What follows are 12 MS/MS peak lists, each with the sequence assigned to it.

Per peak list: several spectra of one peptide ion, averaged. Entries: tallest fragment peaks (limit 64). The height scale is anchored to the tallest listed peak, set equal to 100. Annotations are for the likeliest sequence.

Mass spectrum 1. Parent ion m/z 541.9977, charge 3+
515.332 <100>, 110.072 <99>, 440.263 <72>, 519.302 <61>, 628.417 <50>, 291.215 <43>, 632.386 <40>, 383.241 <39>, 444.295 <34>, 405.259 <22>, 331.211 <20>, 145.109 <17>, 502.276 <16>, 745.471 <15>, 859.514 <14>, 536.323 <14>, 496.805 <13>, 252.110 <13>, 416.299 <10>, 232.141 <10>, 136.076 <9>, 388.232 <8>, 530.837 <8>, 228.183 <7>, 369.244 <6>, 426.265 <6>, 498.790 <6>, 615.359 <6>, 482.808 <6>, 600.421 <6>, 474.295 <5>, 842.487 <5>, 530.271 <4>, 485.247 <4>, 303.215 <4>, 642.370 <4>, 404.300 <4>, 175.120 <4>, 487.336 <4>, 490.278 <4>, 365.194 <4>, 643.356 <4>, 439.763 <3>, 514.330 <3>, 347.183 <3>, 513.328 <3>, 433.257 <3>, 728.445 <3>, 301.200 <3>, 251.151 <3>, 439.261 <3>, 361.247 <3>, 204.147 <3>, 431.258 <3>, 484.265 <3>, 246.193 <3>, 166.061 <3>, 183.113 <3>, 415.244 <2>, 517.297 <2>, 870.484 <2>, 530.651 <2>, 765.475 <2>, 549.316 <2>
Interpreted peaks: 291.22 [y1 +K[iTRAQ4plex]], 405.26 [y2 +N], 519.30 [y3 +N], 632.39 [y4 +I], 745.47 [y5 +L], 859.51 [y6 +N], 498.79 [y7 2+ +H], 232.14 [b1 +[iTRAQ4plex]-S], 331.21 [b2 +V], 444.30 [b3 +I], 515.33 [b4 +A], 628.42 [b5 +L], 765.48 [b6 +H], 383.24 [b6 2+], 440.26 [b7 2+ +N], 496.81 [b8 2+ +L], 388.23 [y2-NH3], 502.28 [y3-NH3], 615.36 [y4-NH3], 728.45 [y5-NH3], 842.49 [y6-NH3], 490.28 [y7-NH3 2+], 431.26 [b7-H2O 2+], 204.15 [a1], 303.22 [a2], 416.30 [a3], 487.34 [a4], 600.42 [a5], 536.32 [precursor-NH3 3+], 251.15 [internal-LH], 252.11 [internal-HN], 365.19 [internal-LHN], 110.07 [immonium H], 145.11 [intact tag]
Candidate: [iTRAQ4plex]-SVIALHNLINNK[iTRAQ4plex] [very strong, 99%]
Calculated mass: 1622.9712 Da

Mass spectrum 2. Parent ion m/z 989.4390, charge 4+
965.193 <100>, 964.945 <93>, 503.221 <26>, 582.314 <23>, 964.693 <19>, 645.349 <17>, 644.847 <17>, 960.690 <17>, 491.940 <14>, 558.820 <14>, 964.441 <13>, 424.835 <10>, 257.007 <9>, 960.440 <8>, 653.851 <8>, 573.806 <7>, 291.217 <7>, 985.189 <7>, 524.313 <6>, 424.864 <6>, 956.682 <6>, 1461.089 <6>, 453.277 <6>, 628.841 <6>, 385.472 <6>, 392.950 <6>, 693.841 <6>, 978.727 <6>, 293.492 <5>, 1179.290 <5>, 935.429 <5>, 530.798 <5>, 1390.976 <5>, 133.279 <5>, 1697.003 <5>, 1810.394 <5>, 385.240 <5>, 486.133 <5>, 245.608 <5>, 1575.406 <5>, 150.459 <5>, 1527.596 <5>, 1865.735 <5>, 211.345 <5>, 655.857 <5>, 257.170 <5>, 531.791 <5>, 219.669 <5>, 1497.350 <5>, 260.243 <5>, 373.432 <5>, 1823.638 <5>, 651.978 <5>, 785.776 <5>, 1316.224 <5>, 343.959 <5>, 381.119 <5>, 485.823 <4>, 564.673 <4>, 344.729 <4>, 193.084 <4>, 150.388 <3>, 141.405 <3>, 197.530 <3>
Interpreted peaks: 291.22 [y1 +K[iTRAQ4plex]], 453.28 [y5 2+], 582.31 [y7 2+ +EE], 503.22 [b3 +[iTRAQ4plex]-NED], 524.31 [b5 2+ +K[iTRAQ4plex]K[iTRAQ4plex]], 693.84 [b8 2+ +S[Phospho]GD], 1461.09 [b20 2+], 573.81 [y7-NH3 2+], 558.82 [b6-H3PO4 2+], 644.85 [b8-H3PO4 2+], 964.95 [precursor-H3PO4 4+], 985.19 [precursor-NH3 4+], 645.35 [b8-H3PO4 2+ iso1], 965.19 [precursor-H3PO4 4+ iso1]
Candidate: [iTRAQ4plex]-NEDK[iTRAQ4plex]K[iTRAQ4plex]S[Phospho]GDEEEEEEEEEEDEENNK[iTRAQ4plex]NK[iTRAQ4plex] [strong, 90%]
Calculated mass: 3953.7268 Da

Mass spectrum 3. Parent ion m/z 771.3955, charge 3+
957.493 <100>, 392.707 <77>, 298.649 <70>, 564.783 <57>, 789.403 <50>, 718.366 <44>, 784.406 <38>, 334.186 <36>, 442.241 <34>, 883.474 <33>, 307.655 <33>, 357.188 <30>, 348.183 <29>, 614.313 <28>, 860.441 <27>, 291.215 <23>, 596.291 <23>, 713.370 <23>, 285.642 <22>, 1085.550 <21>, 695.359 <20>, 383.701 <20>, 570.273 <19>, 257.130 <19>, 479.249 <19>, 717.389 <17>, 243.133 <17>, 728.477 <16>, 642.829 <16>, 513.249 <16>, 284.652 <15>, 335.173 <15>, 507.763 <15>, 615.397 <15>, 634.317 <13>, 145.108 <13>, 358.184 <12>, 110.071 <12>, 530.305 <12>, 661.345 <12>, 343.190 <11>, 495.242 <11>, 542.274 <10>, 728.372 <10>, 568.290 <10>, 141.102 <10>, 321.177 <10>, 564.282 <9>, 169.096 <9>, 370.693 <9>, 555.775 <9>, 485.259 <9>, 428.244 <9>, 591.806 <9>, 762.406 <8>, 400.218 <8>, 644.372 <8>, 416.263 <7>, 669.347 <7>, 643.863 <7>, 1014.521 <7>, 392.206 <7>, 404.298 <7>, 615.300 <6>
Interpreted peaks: 416.26 [y4], 530.31 [y5 +N], 661.35 [y6 +M], 718.37 [y7 +G], 789.40 [y8 +A], 860.44 [y9 +A], 957.49 [y10 +P], 479.25 [y10 2+], 1085.55 [y12 +GA], 513.25 [b4], 257.13 [b4 2+], 307.66 [b5 2+ +T], 713.37 [b6 +V], 357.19 [b6 2+], 784.41 [b7 +A], 392.71 [b7 2+], 883.47 [b8 +V], 442.24 [b8 2+], 1014.52 [b9 +M], 507.76 [b9 2+], 564.78 [b10 2+ +N], 642.83 [b12 2+ +VG], 358.18 [b3-H2O], 495.24 [b4-H2O], 596.29 [b5-H2O], 298.65 [b5-H2O 2+], 695.36 [b6-H2O], 348.18 [b6-H2O 2+], 383.70 [b7-H2O 2+], 555.78 [b10-H2O 2+], 634.32 [b12-NH3 2+], 669.35 [b13-H2O 2+], 485.26 [a4], 141.10 [internal-AP-CO], 169.10 [internal-AP], 110.07 [immonium H], 145.11 [intact tag]
Candidate: [iTRAQ4plex]-SGSHTVAVMNVGAPAAGMNAAVR [very strong, 99%]
Calculated mass: 2311.1647 Da

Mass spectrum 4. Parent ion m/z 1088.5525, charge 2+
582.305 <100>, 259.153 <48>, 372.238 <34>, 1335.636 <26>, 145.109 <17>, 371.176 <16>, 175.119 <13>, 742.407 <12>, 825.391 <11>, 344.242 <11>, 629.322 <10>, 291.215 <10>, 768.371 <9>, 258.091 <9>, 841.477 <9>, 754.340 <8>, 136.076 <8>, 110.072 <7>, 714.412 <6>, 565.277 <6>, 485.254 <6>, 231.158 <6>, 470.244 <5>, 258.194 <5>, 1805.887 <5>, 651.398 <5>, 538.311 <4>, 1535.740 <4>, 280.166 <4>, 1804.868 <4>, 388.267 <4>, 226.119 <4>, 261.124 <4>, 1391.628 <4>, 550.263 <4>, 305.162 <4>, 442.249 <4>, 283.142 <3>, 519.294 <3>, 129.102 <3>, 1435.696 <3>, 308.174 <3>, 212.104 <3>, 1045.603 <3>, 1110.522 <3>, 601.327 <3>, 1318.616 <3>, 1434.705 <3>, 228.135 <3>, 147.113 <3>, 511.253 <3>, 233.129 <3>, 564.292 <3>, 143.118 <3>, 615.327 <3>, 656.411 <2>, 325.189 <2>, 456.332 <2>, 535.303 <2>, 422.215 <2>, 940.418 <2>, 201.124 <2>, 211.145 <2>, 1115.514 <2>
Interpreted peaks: 175.12 [y1 +R], 485.25 [y3 +YF], 582.31 [y4 +P], 825.39 [y6 +QD], 940.42 [y7 +D], 1110.52 [y9 +GI], 1335.64 [y11 +PQ], 1434.71 [y12 +V], 1804.87 [y15 +PC[Carbamidomethyl]L], 259.15 [b1 +[iTRAQ4plex]-N], 372.24 [b2 +I], 629.32 [b4 +PC[Carbamidomethyl]], 742.41 [b5 +L], 841.48 [b6 +V], 305.16 [y2-NH3], 564.29 [y4-H2O], 565.28 [y4-NH3], 1318.62 [y11-NH3], 231.16 [a1], 344.24 [a2], 601.33 [a4], 714.41 [a5], 211.15 [internal-IP], 226.12 [internal-PQ], 233.13 [internal-PY-CO], 258.09 [internal-PC[Carbamidomethyl]], 261.12 [internal-PY], 283.14 [internal-PQG], 325.19 [internal-VPQ], 371.18 [internal-IPC[Carbamidomethyl]], 470.24 [internal-PC[Carbamidomethyl]LV], 511.25 [internal-PQGID], 136.08 [immonium Y], 145.11 [intact tag], 1435.70 [y12 iso1], 1805.89 [y15 iso1]
Candidate: [iTRAQ4plex]-NIPC[Carbamidomethyl]LVPQGIDQDPYFR [very strong, 99%]
Calculated mass: 2175.0905 Da

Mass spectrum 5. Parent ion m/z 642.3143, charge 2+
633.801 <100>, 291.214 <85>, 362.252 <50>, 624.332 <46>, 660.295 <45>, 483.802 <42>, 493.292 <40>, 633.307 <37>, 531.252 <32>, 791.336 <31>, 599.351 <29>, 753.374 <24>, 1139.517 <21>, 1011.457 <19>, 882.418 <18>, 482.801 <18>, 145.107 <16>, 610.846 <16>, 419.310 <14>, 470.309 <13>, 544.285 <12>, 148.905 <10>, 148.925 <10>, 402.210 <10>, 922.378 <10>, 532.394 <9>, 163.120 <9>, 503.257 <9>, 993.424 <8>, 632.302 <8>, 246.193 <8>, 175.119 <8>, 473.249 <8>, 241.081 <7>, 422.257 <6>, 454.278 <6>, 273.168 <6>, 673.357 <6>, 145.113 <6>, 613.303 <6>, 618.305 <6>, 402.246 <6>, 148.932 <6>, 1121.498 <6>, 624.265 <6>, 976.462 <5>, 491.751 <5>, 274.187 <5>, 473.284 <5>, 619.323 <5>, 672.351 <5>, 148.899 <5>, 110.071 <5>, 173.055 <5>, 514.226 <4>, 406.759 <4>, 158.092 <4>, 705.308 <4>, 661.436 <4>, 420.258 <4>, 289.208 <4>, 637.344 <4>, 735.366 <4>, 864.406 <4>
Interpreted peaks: 291.21 [y1 +K[iTRAQ4plex]], 362.25 [y2 +A], 493.29 [y3 +M], 624.33 [y4 +M], 753.37 [y5 +E], 882.42 [y6 +E], 1011.46 [y7 +E], 273.17 [b1 +[iTRAQ4plex]-Q], 402.21 [b2 +E], 531.25 [b3 +E], 660.30 [b4 +E], 791.34 [b5 +M], 922.38 [b6 +M], 274.19 [y1-NH3], 735.37 [y5-H2O], 864.41 [y6-H2O], 514.23 [b3-NH3], 503.26 [a3], 632.30 [a4], 633.31 [precursor-H2O 2+], 633.80 [precursor-NH3 2+], 145.11 [intact tag]
Candidate: [iTRAQ4plex]-QEEEMMAK[iTRAQ4plex] [very strong, 99%]
Calculated mass: 1282.6141 Da

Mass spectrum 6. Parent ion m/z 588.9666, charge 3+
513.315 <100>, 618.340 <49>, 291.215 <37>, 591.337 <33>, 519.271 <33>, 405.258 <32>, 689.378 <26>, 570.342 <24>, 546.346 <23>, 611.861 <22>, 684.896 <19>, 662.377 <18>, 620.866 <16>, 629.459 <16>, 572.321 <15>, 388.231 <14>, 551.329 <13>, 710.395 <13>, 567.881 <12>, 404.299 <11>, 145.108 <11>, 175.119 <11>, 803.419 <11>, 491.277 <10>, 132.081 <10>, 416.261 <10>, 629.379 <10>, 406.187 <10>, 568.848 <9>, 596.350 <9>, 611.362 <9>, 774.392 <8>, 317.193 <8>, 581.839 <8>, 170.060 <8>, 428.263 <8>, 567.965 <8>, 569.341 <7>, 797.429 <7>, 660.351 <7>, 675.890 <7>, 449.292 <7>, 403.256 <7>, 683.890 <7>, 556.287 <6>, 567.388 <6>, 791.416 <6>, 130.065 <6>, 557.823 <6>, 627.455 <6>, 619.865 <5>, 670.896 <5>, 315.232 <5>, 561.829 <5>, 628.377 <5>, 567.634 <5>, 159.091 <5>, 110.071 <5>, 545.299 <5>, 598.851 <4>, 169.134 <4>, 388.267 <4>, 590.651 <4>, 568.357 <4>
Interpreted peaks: 175.12 [y1 +R], 317.19 [y3 +AA], 416.26 [y4 +V], 513.32 [y5 +P], 660.35 [y6 +M[Oxidation]], 774.39 [y7 +N], 406.19 [b2 +[iTRAQ4plex]-TC[Carbamidomethyl]], 519.27 [b3 +L], 618.34 [b4 +V], 689.38 [b5 +A], 803.42 [b6 +N], 596.35 [y6-CH4SO], 710.40 [y7-CH4SO], 797.43 [y8-CH4SO], 491.28 [a3], 567.63 [precursor-CH4SO 3+], 145.11 [intact tag], 567.97 [precursor-CH4SO 3+ iso1]
Candidate: [iTRAQ4plex]-TC[Carbamidomethyl]LVANTSNM[Oxidation]PVAAR [very strong, 99%]
Calculated mass: 1763.8780 Da

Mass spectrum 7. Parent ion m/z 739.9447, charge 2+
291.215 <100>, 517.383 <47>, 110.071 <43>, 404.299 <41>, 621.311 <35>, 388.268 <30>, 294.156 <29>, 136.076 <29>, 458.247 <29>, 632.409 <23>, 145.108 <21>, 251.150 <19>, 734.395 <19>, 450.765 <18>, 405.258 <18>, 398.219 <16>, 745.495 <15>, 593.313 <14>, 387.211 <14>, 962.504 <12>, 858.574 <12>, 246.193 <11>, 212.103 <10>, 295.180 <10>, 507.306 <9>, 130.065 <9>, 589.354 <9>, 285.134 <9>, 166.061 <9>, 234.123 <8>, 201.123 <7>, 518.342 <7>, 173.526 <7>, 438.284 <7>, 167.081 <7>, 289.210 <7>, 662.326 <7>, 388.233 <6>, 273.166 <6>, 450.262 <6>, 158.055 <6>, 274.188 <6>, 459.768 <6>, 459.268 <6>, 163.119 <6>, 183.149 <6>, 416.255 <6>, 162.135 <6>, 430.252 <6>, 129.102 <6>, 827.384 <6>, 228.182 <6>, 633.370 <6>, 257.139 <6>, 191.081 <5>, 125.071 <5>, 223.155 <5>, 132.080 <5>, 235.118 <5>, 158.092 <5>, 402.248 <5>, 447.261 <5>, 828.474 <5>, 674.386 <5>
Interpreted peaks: 291.22 [y1 +K[iTRAQ4plex]], 404.30 [y2 +L], 517.38 [y3 +L], 632.41 [y4 +D], 745.50 [y5 +L], 858.57 [y6 +L], 273.17 [b1 +[iTRAQ4plex]-Q], 387.21 [b2 +N], 458.25 [b3 +A], 621.31 [b4 +Y], 734.40 [b5 +L], 962.50 [b7 +LD], 274.19 [y1-NH3], 430.25 [a3], 593.31 [a4], 136.08 [immonium Y], 145.11 [intact tag]
Candidate: [iTRAQ4plex]-QNAYLLDLLK[iTRAQ4plex] [very strong, 99%]
Calculated mass: 1477.8748 Da

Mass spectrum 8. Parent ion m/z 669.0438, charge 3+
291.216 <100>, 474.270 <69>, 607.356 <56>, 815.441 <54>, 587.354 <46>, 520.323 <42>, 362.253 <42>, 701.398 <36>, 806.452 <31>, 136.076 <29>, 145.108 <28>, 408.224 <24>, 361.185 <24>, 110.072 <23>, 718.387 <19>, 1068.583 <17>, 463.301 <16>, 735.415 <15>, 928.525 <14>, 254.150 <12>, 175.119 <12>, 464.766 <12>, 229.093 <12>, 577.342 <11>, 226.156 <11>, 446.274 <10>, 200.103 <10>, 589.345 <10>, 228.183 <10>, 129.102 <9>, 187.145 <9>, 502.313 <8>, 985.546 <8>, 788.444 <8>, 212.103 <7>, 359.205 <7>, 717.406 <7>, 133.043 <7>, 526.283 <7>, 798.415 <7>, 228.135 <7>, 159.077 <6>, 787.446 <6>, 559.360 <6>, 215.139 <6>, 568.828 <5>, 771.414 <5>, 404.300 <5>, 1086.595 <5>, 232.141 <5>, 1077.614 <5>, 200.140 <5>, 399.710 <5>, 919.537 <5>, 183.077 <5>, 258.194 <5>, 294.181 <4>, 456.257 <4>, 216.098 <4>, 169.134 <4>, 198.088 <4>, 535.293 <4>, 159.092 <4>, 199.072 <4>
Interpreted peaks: 291.22 [y1 +K[iTRAQ4plex]], 362.25 [y2 +A], 463.30 [y3 +T], 520.32 [y4 +G], 607.36 [y5 +S], 735.42 [y6 +Q], 806.45 [y7 +A], 919.54 [y8 +I], 1077.61 [y10 +GT], 232.14 [b1 +[iTRAQ4plex]-S], 361.19 [b2 +E], 474.27 [b3 +L], 587.35 [b4 +I], 701.40 [b5 +N], 815.44 [b6 +N], 928.53 [b7 +L], 985.55 [b8 +G], 1086.60 [b9 +T], 502.31 [y4-H2O], 589.35 [y5-H2O], 717.41 [y6-H2O], 718.39 [y6-NH3], 359.21 [y6-H2O 2+], 788.44 [y7-H2O], 456.26 [b3-H2O], 798.42 [b6-NH3], 1068.58 [b9-H2O], 446.27 [a3], 559.36 [a4], 787.45 [a6], 159.08 [internal-GT], 187.15 [internal-TI-CO], 198.09 [internal-QS-H2O], 200.10 [internal-AQ], 200.14 [internal-IN-CO], 215.14 [internal-TI], 216.10 [internal-QS], 228.14 [internal-IN], 229.09 [internal-NN], 145.11 [intact tag]
Candidate: [iTRAQ4plex]-SELINNLGTIAQSGTAK[iTRAQ4plex] [very strong, 99%]
Calculated mass: 2004.1095 Da

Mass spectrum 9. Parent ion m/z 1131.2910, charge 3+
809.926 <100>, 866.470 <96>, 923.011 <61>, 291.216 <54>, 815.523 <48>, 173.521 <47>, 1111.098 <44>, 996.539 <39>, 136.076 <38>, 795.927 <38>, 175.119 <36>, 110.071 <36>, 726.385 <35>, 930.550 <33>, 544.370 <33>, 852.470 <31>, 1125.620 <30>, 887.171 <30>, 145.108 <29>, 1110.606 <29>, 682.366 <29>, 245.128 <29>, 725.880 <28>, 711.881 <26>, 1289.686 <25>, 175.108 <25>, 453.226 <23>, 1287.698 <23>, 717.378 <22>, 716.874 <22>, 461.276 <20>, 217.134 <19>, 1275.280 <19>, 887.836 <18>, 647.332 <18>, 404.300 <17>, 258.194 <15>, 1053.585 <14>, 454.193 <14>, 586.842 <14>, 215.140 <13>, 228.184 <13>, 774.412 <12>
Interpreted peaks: 175.12 [y1 +R], 544.37 [y3 +PK[iTRAQ4plex]], 815.52 [y6 +SIA], 930.55 [y7 +D], 586.84 [y9 2+ +EI], 1287.70 [y10 +D], 682.37 [b9 2+], 725.88 [b10 2+ +S], 774.41 [b11 2+ +P], 809.93 [b12 2+ +A], 866.47 [b13 2+ +I], 923.01 [b14 2+ +I], 996.54 [b15 2+ +F], 1110.61 [b17 2+ +ID], 716.87 [b10-H2O 2+], 1125.62 [precursor-NH3 3+], 145.11 [intact tag], 717.38 [b10-H2O 2+ iso1], 726.39 [b10 2+ iso1], 1111.10 [b17 2+ iso1]
Candidate: [iTRAQ4plex]-RAFEEAEK[iTRAQ4plex]NSPAIIFIDEIDSIAPK[iTRAQ4plex]R [very strong, 99%]
Calculated mass: 3390.8513 Da

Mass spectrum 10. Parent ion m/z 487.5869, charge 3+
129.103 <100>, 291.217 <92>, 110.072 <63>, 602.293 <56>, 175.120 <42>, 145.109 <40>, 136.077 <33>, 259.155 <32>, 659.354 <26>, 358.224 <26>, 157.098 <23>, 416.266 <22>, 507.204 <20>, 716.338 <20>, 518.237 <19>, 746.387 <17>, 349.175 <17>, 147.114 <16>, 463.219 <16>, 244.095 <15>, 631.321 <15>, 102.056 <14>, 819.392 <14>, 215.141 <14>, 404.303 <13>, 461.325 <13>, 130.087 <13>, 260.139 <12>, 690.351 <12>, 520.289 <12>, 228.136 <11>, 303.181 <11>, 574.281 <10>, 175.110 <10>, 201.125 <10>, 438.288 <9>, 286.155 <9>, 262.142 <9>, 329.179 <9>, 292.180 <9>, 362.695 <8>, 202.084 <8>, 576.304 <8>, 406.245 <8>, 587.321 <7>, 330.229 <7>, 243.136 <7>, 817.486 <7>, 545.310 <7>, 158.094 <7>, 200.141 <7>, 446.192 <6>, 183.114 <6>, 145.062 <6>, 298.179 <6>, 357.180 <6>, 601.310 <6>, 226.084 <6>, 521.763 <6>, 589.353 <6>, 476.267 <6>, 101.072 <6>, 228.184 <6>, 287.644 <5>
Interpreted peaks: 175.12 [y1 +R], 303.18 [y2 +Q], 416.27 [y3 +L], 545.31 [y4 +E], 659.35 [y6 +GG], 746.39 [y7 +S], 259.16 [b1 +[iTRAQ4plex]-N], 358.22 [b2 +V], 602.29 [b4 +ED], 158.09 [y1-NH3], 286.16 [y2-NH3], 330.23 [a2], 202.08 [internal-SGG], 226.08 [internal-GGE-H2O], 244.10 [internal-GGE], 357.18 [internal-GGEL], 101.07 [immonium Q], 102.06 [immonium E], 145.11 [intact tag]
Candidate: [iTRAQ4plex]-NVEDLSGGELQR [very strong, 99%]
Calculated mass: 1459.7389 Da

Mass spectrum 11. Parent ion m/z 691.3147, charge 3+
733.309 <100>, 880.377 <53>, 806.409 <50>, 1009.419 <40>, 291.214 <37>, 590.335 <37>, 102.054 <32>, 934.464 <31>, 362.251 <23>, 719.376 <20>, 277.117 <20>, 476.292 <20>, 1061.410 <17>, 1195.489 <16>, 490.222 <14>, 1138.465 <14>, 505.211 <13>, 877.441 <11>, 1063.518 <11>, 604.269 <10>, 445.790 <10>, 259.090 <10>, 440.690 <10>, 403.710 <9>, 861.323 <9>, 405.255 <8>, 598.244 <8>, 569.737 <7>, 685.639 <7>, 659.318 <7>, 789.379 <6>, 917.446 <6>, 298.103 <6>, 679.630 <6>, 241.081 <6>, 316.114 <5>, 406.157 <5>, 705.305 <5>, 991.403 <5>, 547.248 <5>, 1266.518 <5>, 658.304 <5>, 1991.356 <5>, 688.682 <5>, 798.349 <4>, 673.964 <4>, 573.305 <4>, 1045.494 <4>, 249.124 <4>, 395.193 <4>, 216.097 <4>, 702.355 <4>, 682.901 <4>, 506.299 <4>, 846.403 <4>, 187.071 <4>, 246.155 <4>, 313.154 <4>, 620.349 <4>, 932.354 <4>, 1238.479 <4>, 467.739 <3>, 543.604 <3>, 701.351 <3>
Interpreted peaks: 291.21 [y1 +K[iTRAQ4plex]], 362.25 [y2 +A], 476.29 [y3 +N], 590.34 [y4 +N], 719.38 [y5 +E], 806.41 [y6 +S], 403.71 [y6 2+], 877.44 [y7 +A], 934.46 [y8 +G], 467.74 [y8 2+], 1063.52 [y9 +E], 246.16 [b1 +[iTRAQ4plex]-T], 490.22 [b3 +ED], 547.25 [b4 +G], 604.27 [b5 +G], 733.31 [b6 +E], 880.38 [b7 +F], 1009.42 [b8 +E], 1138.47 [b9 +E], 1195.49 [b10 +G], 1266.52 [b11 +A], 573.31 [y4-NH3], 702.36 [y5-NH3], 789.38 [y6-NH3], 395.19 [y6-NH3 2+], 917.45 [y8-NH3], 1045.49 [y9-H2O], 991.40 [b8-H2O], 705.31 [a6], 685.64 [precursor-NH3 3+], 187.07 [internal-GE], 216.10 [internal-GAS], 241.08 [internal-EE-H2O], 249.12 [internal-EF-CO], 259.09 [internal-EE], 277.12 [internal-EF], 298.10 [internal-EEG-H2O], 316.11 [internal-EEG], 406.16 [internal-EFE], 102.05 [immonium E]
Candidate: [iTRAQ4plex]-TEDGGEFEEGASENNAK[iTRAQ4plex] [very strong, 99%]
Calculated mass: 2070.9222 Da

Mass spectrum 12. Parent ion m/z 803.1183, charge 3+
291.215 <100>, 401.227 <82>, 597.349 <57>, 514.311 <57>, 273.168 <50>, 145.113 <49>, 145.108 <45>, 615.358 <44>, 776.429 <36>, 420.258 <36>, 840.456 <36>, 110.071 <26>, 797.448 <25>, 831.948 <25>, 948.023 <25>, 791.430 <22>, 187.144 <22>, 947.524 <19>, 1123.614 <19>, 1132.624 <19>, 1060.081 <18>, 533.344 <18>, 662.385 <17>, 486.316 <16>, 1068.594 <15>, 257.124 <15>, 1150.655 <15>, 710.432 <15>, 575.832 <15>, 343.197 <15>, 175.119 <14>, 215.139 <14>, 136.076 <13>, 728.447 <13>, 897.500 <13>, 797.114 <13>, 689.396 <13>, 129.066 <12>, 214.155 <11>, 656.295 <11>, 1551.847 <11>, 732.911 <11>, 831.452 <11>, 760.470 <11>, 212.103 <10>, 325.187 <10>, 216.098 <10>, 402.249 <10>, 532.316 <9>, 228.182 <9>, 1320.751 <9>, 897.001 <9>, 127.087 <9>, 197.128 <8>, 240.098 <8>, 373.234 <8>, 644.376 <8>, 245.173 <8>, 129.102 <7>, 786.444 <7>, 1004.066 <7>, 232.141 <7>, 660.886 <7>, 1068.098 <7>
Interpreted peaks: 291.22 [y1 +K[iTRAQ4plex]], 420.26 [y2 +E], 533.34 [y3 +I], 662.39 [y4 +E], 791.43 [y5 +E], 532.32 [y6 2+ +K[iTRAQ4plex]], 1150.66 [y7 +S], 575.83 [y7 2+], 1320.75 [y9 +GL], 660.89 [y9 2+], 689.40 [y10 2+ +G], 732.91 [y11 2+ +S], 1551.85 [y12 +S], 776.43 [y12 2+], 840.46 [y13 2+ +Q], 897.00 [y14 2+ +I], 947.52 [y15 2+ +T], 1004.07 [y16 2+ +I], 1068.10 [y17 2+ +Q], 273.17 [b1 +[iTRAQ4plex]-Q], 401.23 [b2 +Q], 514.31 [b3 +I], 615.36 [b4 +T], 728.45 [b5 +I], 402.25 [y2-H2O], 644.38 [y4-H2O], 831.45 [y13-H2O 2+], 831.95 [y13-NH3 2+], 597.35 [b4-H2O], 710.43 [b5-H2O], 245.17 [a1], 373.23 [a2], 486.32 [a3], 797.11 [precursor-H2O 3+], 797.45 [precursor-NH3 3+], 187.14 [internal-IT-CO], 197.13 [internal-IT-H2O], 215.14 [internal-IT], 216.10 [internal-QS], 325.19 [internal-QIT-H2O], 343.20 [internal-QIT], 145.11 [intact tag], 897.50 [y14 2+ iso1], 948.02 [y15 2+ iso1], 1068.59 [y17 2+ iso1]
Candidate: [iTRAQ4plex]-QQITIQSSGGLSK[iTRAQ4plex]EEIEK[iTRAQ4plex] [very strong, 99%]
Calculated mass: 2406.3331 Da

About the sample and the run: Species: Plasmodium falciparum. Spectra were acquired by HCD fragmentation.